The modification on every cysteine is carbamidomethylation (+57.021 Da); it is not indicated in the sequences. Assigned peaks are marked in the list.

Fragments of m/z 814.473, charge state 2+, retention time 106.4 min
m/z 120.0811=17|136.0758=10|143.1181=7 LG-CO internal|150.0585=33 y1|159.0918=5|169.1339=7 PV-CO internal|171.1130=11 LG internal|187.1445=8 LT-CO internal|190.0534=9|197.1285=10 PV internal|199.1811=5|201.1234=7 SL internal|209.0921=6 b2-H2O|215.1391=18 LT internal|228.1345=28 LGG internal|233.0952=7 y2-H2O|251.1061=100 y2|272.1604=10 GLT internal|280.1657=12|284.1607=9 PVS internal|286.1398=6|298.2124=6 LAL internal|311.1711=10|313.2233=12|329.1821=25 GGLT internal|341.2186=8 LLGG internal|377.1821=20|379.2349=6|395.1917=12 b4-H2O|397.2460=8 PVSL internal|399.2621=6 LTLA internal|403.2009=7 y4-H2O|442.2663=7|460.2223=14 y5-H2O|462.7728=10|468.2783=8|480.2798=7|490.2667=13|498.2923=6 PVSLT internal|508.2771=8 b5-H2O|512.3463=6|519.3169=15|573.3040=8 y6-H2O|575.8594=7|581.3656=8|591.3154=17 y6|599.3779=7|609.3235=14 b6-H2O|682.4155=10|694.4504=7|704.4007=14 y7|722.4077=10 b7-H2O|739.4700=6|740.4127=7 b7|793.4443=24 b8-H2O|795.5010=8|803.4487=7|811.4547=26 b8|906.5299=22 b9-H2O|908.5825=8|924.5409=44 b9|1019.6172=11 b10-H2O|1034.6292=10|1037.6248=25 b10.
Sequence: EPVSLTLALLLGGLTM [probable]
PTMs: none
Explained intensity: 70%
Bond coverage: 6 of 15
Peptide ends: one end was not made by the enzyme
Order not fixed by the main ion series: E1-L7, L11-L14

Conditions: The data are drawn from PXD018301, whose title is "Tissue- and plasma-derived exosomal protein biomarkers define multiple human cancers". The study covers Homo sapiens and Mus musculus. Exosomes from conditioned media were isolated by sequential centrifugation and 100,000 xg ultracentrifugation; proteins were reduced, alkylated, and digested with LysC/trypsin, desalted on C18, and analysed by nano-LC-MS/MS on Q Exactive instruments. Recorded for this sample: strain: AsPC-1 (pancreatic cancer cell line); material: exosomes from cell culture supernatant; extract: sequential ultracentrifugation, tryptic digest. Proteolytic enzyme: trypsin. MS2 fragmentation method: HCD.